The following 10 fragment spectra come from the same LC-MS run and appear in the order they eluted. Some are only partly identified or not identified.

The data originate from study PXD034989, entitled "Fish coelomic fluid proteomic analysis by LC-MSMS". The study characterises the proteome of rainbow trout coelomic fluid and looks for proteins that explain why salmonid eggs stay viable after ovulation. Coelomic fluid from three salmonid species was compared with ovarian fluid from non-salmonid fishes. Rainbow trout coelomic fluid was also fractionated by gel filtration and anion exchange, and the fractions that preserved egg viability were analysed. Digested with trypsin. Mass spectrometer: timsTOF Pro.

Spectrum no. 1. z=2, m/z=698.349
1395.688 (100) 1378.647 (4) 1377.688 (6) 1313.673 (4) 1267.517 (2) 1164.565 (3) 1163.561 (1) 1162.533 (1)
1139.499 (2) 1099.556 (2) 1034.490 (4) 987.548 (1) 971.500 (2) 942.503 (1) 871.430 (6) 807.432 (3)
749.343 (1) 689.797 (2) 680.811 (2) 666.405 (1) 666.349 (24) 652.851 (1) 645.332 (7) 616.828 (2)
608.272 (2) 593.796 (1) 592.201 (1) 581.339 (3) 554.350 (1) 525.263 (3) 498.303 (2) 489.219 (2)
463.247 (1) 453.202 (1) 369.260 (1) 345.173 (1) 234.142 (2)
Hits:
1. RLVEM[+15.9949]PEYQSK (confidence 0.70)
2. RIVEM[+15.9949]PEYQSK (confidence 0.15)
Labelled peaks (best match):
1395.688 (100)[precursor] 1378.647 (4)[?] 1377.688 (6)[?] 1313.673 (4)[?] 1267.517 (2)[?] 1164.565 (3)[?] 1163.561 (1)[?] 1162.533 (1)[b9]
1139.499 (2)[?] 1099.556 (2)[?] 1034.490 (4)[b8] 987.548 (1)[?] 971.500 (2)[?] 942.503 (1)[?] 871.430 (6)[b7] 807.432 (3)[b7-CH4SO]
749.343 (1)[?] 689.797 (2)[?] 680.811 (2)[?] 666.405 (1)[?] 666.349 (24)[precursor-CH4SO²⁺] 652.851 (1)[?] 645.332 (7)[b5] 616.828 (2)[?]
608.272 (2)[?] 593.796 (1)[?] 592.201 (1)[?] 581.339 (3)[b5-CH4SO] 554.350 (1)[?] 525.263 (3)[y4] 498.303 (2)[b4] 489.219 (2)[?]
463.247 (1)[?] 453.202 (1)[?] 369.260 (1)[b3] 345.173 (1)[y3-NH3] 234.142 (2)[y2]

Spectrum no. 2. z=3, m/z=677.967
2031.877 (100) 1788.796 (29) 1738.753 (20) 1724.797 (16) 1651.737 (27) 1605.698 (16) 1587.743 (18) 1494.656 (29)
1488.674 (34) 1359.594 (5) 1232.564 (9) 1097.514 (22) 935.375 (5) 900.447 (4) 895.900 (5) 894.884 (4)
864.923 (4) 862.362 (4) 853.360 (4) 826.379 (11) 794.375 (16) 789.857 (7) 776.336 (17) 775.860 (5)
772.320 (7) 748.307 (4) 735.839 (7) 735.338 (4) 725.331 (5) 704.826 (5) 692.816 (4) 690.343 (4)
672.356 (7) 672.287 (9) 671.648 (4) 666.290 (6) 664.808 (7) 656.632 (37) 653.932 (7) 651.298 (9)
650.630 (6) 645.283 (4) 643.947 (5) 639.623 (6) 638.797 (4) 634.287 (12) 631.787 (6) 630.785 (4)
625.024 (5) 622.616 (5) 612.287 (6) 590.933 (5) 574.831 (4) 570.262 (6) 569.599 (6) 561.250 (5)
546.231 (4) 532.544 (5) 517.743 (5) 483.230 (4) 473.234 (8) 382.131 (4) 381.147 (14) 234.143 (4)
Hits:
1. DQHVSRPNYYFSEDM[+15.9949]K (confidence 0.90)
Labelled peaks:
2031.877 (100)[precursor] 1788.796 (29)[y14] 1738.753 (20)[b14] 1724.797 (16)[y14-CH4SO] 1651.737 (27)[y13] 1605.698 (16)[b13-H2O] 1587.743 (18)[y13-CH4SO] 1494.656 (29)[b12]
1488.674 (34)[y12-CH4SO] 1359.594 (5)[?] 1232.564 (9)[?] 1097.514 (22)[b9] 935.375 (5)[y7] 900.447 (4)[?] 895.900 (5)[?] 894.884 (4)[?]
864.923 (4)[?] 862.362 (4)[?] 853.360 (4)[?] 826.379 (11)[y13²⁺] 794.375 (16)[y13-CH4SO²⁺] 789.857 (7)[?] 776.336 (17)[?] 775.860 (5)[?]
772.320 (7)[y6] 748.307 (4)[?] 735.839 (7)[?] 735.338 (4)[?] 725.331 (5)[?] 704.826 (5)[?] 692.816 (4)[?] 690.343 (4)[?]
672.356 (7)[?] 672.287 (9)[precursor-NH3³⁺] 671.648 (4)[?] 666.290 (6)[?] 664.808 (7)[?] 656.632 (37)[precursor-CH4SO³⁺] 653.932 (7)[?] 651.298 (9)[?]
650.630 (6)[?] 645.283 (4)[?] 643.947 (5)[?] 639.623 (6)[y15³⁺] 638.797 (4)[?] 634.287 (12)[?] 631.787 (6)[?] 630.785 (4)[b10²⁺]
625.024 (5)[?] 622.616 (5)[?] 612.287 (6)[?] 590.933 (5)[?] 574.831 (4)[?] 570.262 (6)[?] 569.599 (6)[?] 561.250 (5)[y5-CH4SO]
546.231 (4)[?] 532.544 (5)[?] 517.743 (5)[?] 483.230 (4)[?] 473.234 (8)[?] 382.131 (4)[?] 381.147 (14)[b3] 234.143 (4)[?]

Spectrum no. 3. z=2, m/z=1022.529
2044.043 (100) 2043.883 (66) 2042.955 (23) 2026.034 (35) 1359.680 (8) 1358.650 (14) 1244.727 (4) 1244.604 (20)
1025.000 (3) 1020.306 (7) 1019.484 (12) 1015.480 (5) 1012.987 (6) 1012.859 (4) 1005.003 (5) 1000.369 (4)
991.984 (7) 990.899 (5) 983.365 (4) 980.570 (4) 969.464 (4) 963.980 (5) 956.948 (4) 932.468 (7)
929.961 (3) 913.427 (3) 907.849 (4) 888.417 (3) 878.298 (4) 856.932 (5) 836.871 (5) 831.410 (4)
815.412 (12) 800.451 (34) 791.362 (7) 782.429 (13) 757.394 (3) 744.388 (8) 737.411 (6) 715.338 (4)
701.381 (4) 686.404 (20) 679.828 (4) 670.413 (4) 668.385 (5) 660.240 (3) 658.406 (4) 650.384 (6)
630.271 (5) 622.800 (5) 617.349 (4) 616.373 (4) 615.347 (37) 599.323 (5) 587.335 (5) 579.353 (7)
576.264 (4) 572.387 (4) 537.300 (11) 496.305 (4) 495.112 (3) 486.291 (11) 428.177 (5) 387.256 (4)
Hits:
1. VTLTASLNPQSTSEPTELR (confidence 0.99)
Labelled peaks:
2044.043 (100)[precursor] 2043.883 (66)[?] 2042.955 (23)[?] 2026.034 (35)[?] 1359.680 (8)[?] 1358.650 (14)[y12] 1244.727 (4)[?] 1244.604 (20)[y11]
1025.000 (3)[?] 1020.306 (7)[?] 1019.484 (12)[y9] 1015.480 (5)[?] 1012.987 (6)[?] 1012.859 (4)[?] 1005.003 (5)[?] 1000.369 (4)[?]
991.984 (7)[?] 990.899 (5)[?] 983.365 (4)[?] 980.570 (4)[?] 969.464 (4)[?] 963.980 (5)[y18-H2O²⁺] 956.948 (4)[?] 932.468 (7)[y8]
929.961 (3)[?] 913.427 (3)[?] 907.849 (4)[?] 888.417 (3)[?] 878.298 (4)[?] 856.932 (5)[y16-H2O²⁺] 836.871 (5)[?] 831.410 (4)[y7]
815.412 (12)[y15²⁺] 800.451 (34)[b8] 791.362 (7)[?] 782.429 (13)[b8-H2O] 757.394 (3)[?] 744.388 (8)[y6] 737.411 (6)[?] 715.338 (4)[?]
701.381 (4)[?] 686.404 (20)[b7] 679.828 (4)[y12²⁺] 670.413 (4)[?] 668.385 (5)[b7-H2O] 660.240 (3)[?] 658.406 (4)[?] 650.384 (6)[?]
630.271 (5)[internal PQSTSE] 622.800 (5)[y11²⁺] 617.349 (4)[?] 616.373 (4)[?] 615.347 (37)[y5] 599.323 (5)[?] 587.335 (5)[?] 579.353 (7)[?]
576.264 (4)[?] 572.387 (4)[?] 537.300 (11)[?] 496.305 (4)[?] 495.112 (3)[?] 486.291 (11)[b5] 428.177 (5)[?] 387.256 (4)[?]

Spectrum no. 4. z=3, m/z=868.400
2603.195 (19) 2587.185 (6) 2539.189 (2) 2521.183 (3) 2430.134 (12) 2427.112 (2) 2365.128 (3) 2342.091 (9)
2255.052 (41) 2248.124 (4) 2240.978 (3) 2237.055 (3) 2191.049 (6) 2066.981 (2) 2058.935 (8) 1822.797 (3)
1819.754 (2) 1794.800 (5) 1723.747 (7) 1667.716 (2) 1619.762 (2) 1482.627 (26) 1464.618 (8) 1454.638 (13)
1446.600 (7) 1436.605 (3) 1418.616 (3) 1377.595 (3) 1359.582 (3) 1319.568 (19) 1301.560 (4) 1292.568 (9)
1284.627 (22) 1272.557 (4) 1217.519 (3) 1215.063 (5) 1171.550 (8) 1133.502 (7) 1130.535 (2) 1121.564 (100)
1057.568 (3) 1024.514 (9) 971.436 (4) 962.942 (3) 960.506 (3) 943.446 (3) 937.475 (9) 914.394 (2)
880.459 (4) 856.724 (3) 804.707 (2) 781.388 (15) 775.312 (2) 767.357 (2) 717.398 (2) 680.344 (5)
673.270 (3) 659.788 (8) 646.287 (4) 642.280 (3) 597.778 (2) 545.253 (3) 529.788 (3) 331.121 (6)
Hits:
1. SSSSPVTC[+57.0215]HATGFYPSGVTISWM[+15.9949]K (confidence 0.90)
Labelled peaks:
2603.195 (19)[precursor] 2587.185 (6)[?] 2539.189 (2)[?] 2521.183 (3)[?] 2430.134 (12)[?] 2427.112 (2)[?] 2365.128 (3)[y22-CH4SO] 2342.091 (9)[y21]
2255.052 (41)[y20] 2248.124 (4)[?] 2240.978 (3)[?] 2237.055 (3)[y20-H2O] 2191.049 (6)[y20-CH4SO] 2066.981 (2)[?] 2058.935 (8)[y18] 1822.797 (3)[b18]
1819.754 (2)[?] 1794.800 (5)[a18] 1723.747 (7)[b17] 1667.716 (2)[?] 1619.762 (2)[?] 1482.627 (26)[b14] 1464.618 (8)[b14-H2O] 1454.638 (13)[a14]
1446.600 (7)[?] 1436.605 (3)[?] 1418.616 (3)[?] 1377.595 (3)[?] 1359.582 (3)[?] 1319.568 (19)[b13] 1301.560 (4)[b13-H2O] 1292.568 (9)[?]
1284.627 (22)[y11] 1272.557 (4)[?] 1217.519 (3)[?] 1215.063 (5)[y22²⁺] 1171.550 (8)[y21²⁺] 1133.502 (7)[?] 1130.535 (2)[?] 1121.564 (100)[y10]
1057.568 (3)[y10-CH4SO] 1024.514 (9)[y9] 971.436 (4)[?] 962.942 (3)[?] 960.506 (3)[?] 943.446 (3)[?] 937.475 (9)[y8] 914.394 (2)[?]
880.459 (4)[y7] 856.724 (3)[?] 804.707 (2)[?] 781.388 (15)[y6] 775.312 (2)[?] 767.357 (2)[?] 717.398 (2)[?] 680.344 (5)[y5]
673.270 (3)[?] 659.788 (8)[?] 646.287 (4)[?] 642.280 (3)[?] 597.778 (2)[?] 545.253 (3)[b6] 529.788 (3)[?] 331.121 (6)[b4-H2O]

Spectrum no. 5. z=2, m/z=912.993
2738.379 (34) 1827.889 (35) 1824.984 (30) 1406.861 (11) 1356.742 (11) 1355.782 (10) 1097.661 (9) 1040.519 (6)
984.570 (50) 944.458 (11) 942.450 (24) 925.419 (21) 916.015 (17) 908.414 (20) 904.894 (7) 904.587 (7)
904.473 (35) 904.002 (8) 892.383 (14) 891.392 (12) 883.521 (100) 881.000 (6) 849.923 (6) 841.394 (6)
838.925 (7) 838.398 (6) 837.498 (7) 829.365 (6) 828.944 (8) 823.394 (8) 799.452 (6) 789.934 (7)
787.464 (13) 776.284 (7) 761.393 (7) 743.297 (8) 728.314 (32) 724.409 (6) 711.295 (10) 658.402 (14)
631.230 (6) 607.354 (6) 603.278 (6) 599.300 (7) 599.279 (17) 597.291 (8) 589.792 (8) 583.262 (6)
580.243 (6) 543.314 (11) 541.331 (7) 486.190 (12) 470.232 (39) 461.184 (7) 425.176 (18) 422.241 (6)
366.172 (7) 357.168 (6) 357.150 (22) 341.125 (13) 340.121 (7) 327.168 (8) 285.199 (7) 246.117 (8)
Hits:
1. NNQLEELTPGALTSLPK (confidence 0.90)
Labelled peaks:
2738.379 (34)[?] 1827.889 (35)[?] 1824.984 (30)[?] 1406.861 (11)[?] 1356.742 (11)[?] 1355.782 (10)[?] 1097.661 (9)[y11] 1040.519 (6)[?]
984.570 (50)[y10] 944.458 (11)[?] 942.450 (24)[b8] 925.419 (21)[b8-NH3] 916.015 (17)[?] 908.414 (20)[?] 904.894 (7)[?] 904.587 (7)[?]
904.473 (35)[precursor-NH3²⁺] 904.002 (8)[?] 892.383 (14)[?] 891.392 (12)[?] 883.521 (100)[y9] 881.000 (6)[?] 849.923 (6)[?] 841.394 (6)[b7]
838.925 (7)[?] 838.398 (6)[?] 837.498 (7)[?] 829.365 (6)[?] 828.944 (8)[?] 823.394 (8)[b7-H2O] 799.452 (6)[?] 789.934 (7)[y15-H2O²⁺]
787.464 (13)[?] 776.284 (7)[?] 761.393 (7)[?] 743.297 (8)[?] 728.314 (32)[b6] 724.409 (6)[?] 711.295 (10)[b6-NH3] 658.402 (14)[y6]
631.230 (6)[?] 607.354 (6)[?] 603.278 (6)[?] 599.300 (7)[?] 599.279 (17)[b5] 597.291 (8)[?] 589.792 (8)[?] 583.262 (6)[?]
580.243 (6)[?] 543.314 (11)[?] 541.331 (7)[?] 486.190 (12)[?] 470.232 (39)[b4] 461.184 (7)[?] 425.176 (18)[?] 422.241 (6)[?]
366.172 (7)[?] 357.168 (6)[?] 357.150 (22)[b3] 341.125 (13)[?] 340.121 (7)[b3-NH3] 327.168 (8)[internal TPGA] 285.199 (7)[?] 246.117 (8)[?]

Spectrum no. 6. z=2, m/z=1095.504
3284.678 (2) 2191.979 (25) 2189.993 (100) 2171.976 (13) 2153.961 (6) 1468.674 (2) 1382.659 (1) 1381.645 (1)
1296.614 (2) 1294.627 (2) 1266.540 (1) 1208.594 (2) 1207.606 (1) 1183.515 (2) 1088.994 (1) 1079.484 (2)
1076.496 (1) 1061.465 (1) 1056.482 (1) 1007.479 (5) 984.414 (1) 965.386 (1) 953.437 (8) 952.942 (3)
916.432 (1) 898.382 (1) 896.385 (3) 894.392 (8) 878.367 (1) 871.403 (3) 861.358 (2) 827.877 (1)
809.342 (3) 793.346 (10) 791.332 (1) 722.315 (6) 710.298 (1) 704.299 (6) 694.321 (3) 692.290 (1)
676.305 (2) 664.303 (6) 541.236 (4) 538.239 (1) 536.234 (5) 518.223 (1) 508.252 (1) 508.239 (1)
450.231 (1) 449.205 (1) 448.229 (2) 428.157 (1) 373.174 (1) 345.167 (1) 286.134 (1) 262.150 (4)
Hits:
1. DGLYSWSSSLSLTESEWSR (confidence 0.99)
Labelled peaks:
3284.678 (2)[?] 2191.979 (25)[?] 2189.993 (100)[precursor] 2171.976 (13)[?] 2153.961 (6)[?] 1468.674 (2)[y13] 1382.659 (1)[y12 13C] 1381.645 (1)[y12]
1296.614 (2)[b12] 1294.627 (2)[y11] 1266.540 (1)[?] 1208.594 (2)[?] 1207.606 (1)[y10] 1183.515 (2)[b11] 1088.994 (1)[?] 1079.484 (2)[?]
1076.496 (1)[y9-H2O] 1061.465 (1)[?] 1056.482 (1)[?] 1007.479 (5)[y8] 984.414 (1)[?] 965.386 (1)[b9-H2O] 953.437 (8)[?] 952.942 (3)[y16²⁺]
916.432 (1)[?] 898.382 (1)[?] 896.385 (3)[b8] 894.392 (8)[y7] 878.367 (1)[b8-H2O] 871.403 (3)[y15²⁺] 861.358 (2)[?] 827.877 (1)[y14²⁺]
809.342 (3)[b7] 793.346 (10)[y6] 791.332 (1)[b7-H2O] 722.315 (6)[b6] 710.298 (1)[?] 704.299 (6)[b6-H2O] 694.321 (3)[a6] 692.290 (1)[?]
676.305 (2)[?] 664.303 (6)[y5] 541.236 (4)[?] 538.239 (1)[?] 536.234 (5)[b5] 518.223 (1)[b5-H2O] 508.252 (1)[?] 508.239 (1)[a5]
450.231 (1)[?] 449.205 (1)[b4] 448.229 (2)[y3] 428.157 (1)[?] 373.174 (1)[?] 345.167 (1)[?] 286.134 (1)[b3] 262.150 (4)[y2]

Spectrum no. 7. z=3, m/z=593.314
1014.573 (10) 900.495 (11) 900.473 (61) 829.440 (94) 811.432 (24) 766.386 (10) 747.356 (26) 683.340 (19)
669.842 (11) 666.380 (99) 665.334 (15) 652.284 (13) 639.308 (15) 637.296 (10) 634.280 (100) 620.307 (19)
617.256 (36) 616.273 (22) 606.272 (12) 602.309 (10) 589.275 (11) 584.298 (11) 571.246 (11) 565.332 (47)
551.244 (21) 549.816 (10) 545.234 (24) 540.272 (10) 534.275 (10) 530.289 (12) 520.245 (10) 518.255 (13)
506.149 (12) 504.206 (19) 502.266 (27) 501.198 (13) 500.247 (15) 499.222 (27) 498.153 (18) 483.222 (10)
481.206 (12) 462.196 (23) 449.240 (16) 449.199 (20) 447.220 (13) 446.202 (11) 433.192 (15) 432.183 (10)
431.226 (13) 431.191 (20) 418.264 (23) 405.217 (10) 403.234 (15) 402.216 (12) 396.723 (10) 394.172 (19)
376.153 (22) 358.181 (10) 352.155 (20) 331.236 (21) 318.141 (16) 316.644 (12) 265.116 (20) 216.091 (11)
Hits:
1. NTYTTALLAYTFSLAK (confidence 0.45)
2. NTYTTALIAYTFSLAK (confidence 0.45)
Labelled peaks (best match):
1014.573 (10)[?] 900.495 (11)[?] 900.473 (61)[y8] 829.440 (94)[y7] 811.432 (24)[y7-H2O] 766.386 (10)[?] 747.356 (26)[b7-H2O] 683.340 (19)[?]
669.842 (11)[?] 666.380 (99)[y6] 665.334 (15)[?] 652.284 (13)[b6] 639.308 (15)[?] 637.296 (10)[?] 634.280 (100)[b6-H2O] 620.307 (19)[?]
617.256 (36)[?] 616.273 (22)[?] 606.272 (12)[?] 602.309 (10)[?] 589.275 (11)[?] 584.298 (11)[?] 571.246 (11)[?] 565.332 (47)[y5]
551.244 (21)[?] 549.816 (10)[?] 545.234 (24)[?] 540.272 (10)[?] 534.275 (10)[?] 530.289 (12)[?] 520.245 (10)[?] 518.255 (13)[?]
506.149 (12)[?] 504.206 (19)[?] 502.266 (27)[?] 501.198 (13)[?] 500.247 (15)[?] 499.222 (27)[?] 498.153 (18)[?] 483.222 (10)[internal AYTF]
481.206 (12)[?] 462.196 (23)[b4-H2O] 449.240 (16)[internal LAYT] 449.199 (20)[?] 447.220 (13)[?] 446.202 (11)[?] 433.192 (15)[?] 432.183 (10)[?]
431.226 (13)[?] 431.191 (20)[?] 418.264 (23)[y4] 405.217 (10)[?] 403.234 (15)[?] 402.216 (12)[?] 396.723 (10)[?] 394.172 (19)[?]
376.153 (22)[?] 358.181 (10)[?] 352.155 (20)[?] 331.236 (21)[y3] 318.141 (16)[?] 316.644 (12)[?] 265.116 (20)[internal TY] 216.091 (11)[?]

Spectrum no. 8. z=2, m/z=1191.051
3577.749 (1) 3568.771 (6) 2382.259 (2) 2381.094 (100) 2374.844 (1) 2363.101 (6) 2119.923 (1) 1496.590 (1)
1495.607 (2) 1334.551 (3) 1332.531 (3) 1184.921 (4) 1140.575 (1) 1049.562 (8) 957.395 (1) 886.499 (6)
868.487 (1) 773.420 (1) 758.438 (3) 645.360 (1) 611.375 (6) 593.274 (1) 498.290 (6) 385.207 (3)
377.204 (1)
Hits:
1. LGLDVIFQYPDYGFC[+57.0215]ESTEK (confidence 0.90)
Labelled peaks:
3577.749 (1)[?] 3568.771 (6)[?] 2382.259 (2)[?] 2381.094 (100)[precursor] 2374.844 (1)[?] 2363.101 (6)[?] 2119.923 (1)[?] 1496.590 (1)[?]
1495.607 (2)[y12] 1334.551 (3)[?] 1332.531 (3)[y11] 1184.921 (4)[?] 1140.575 (1)[?] 1049.562 (8)[b9] 957.395 (1)[y8] 886.499 (6)[b8]
868.487 (1)[b8-H2O] 773.420 (1)[?] 758.438 (3)[b7] 645.360 (1)[?] 611.375 (6)[b6] 593.274 (1)[y5] 498.290 (6)[b5] 385.207 (3)[internal GLDV]
377.204 (1)[y3]

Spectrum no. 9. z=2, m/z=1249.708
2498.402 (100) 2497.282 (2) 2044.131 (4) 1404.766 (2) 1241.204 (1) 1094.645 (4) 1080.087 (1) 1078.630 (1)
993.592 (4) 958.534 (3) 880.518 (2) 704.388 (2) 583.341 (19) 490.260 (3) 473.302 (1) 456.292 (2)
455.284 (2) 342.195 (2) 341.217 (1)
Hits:
1. LEVLQPSLLTPLVDLYTLDLSR (confidence 0.90)
Labelled peaks:
2498.402 (100)[precursor] 2497.282 (2)[?] 2044.131 (4)[y18] 1404.766 (2)[y12] 1241.204 (1)[?] 1094.645 (4)[b10] 1080.087 (1)[?] 1078.630 (1)[?]
993.592 (4)[b9] 958.534 (3)[y17²⁺] 880.518 (2)[?] 704.388 (2)[y6] 583.341 (19)[b5] 490.260 (3)[y4] 473.302 (1)[?] 456.292 (2)[?]
455.284 (2)[b4] 342.195 (2)[?] 341.217 (1)[internal VLQ]

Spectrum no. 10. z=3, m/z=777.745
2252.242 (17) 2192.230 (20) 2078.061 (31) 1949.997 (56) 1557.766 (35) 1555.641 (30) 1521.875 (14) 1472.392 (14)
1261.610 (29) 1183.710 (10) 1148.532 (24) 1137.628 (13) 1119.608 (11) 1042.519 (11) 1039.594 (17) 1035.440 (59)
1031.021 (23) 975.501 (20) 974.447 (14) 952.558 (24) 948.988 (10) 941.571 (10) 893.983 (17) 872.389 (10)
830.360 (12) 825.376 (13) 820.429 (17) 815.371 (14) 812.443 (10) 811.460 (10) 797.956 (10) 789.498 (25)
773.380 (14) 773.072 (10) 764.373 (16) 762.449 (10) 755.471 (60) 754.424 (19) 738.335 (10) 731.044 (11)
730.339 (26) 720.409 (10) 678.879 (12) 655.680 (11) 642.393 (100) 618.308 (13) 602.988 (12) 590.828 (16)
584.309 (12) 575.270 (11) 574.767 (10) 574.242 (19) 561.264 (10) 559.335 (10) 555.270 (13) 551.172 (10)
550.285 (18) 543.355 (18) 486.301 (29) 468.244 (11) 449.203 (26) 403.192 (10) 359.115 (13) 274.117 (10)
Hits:
1. LPDDC[+57.0215]TIGYIIESVLGVPLTR (confidence 0.90)
Labelled peaks:
2252.242 (17)[?] 2192.230 (20)[?] 2078.061 (31)[?] 1949.997 (56)[?] 1557.766 (35)[?] 1555.641 (30)[?] 1521.875 (14)[?] 1472.392 (14)[?]
1261.610 (29)[b11] 1183.710 (10)[y11] 1148.532 (24)[b10] 1137.628 (13)[?] 1119.608 (11)[?] 1042.519 (11)[?] 1039.594 (17)[?] 1035.440 (59)[b9]
1031.021 (23)[?] 975.501 (20)[?] 974.447 (14)[?] 952.558 (24)[?] 948.988 (10)[?] 941.571 (10)[y9] 893.983 (17)[?] 872.389 (10)[b8]
830.360 (12)[?] 825.376 (13)[?] 820.429 (17)[?] 815.371 (14)[b7] 812.443 (10)[?] 811.460 (10)[?] 797.956 (10)[?] 789.498 (25)[?]
773.380 (14)[?] 773.072 (10)[?] 764.373 (16)[?] 762.449 (10)[?] 755.471 (60)[y7] 754.424 (19)[?] 738.335 (10)[?] 731.044 (11)[?]
730.339 (26)[?] 720.409 (10)[?] 678.879 (12)[?] 655.680 (11)[?] 642.393 (100)[y6] 618.308 (13)[?] 602.988 (12)[?] 590.828 (16)[?]
584.309 (12)[?] 575.270 (11)[?] 574.767 (10)[?] 574.242 (19)[?] 561.264 (10)[?] 559.335 (10)[?] 555.270 (13)[?] 551.172 (10)[?]
550.285 (18)[?] 543.355 (18)[?] 486.301 (29)[y4] 468.244 (11)[?] 449.203 (26)[?] 403.192 (10)[?] 359.115 (13)[?] 274.117 (10)[?]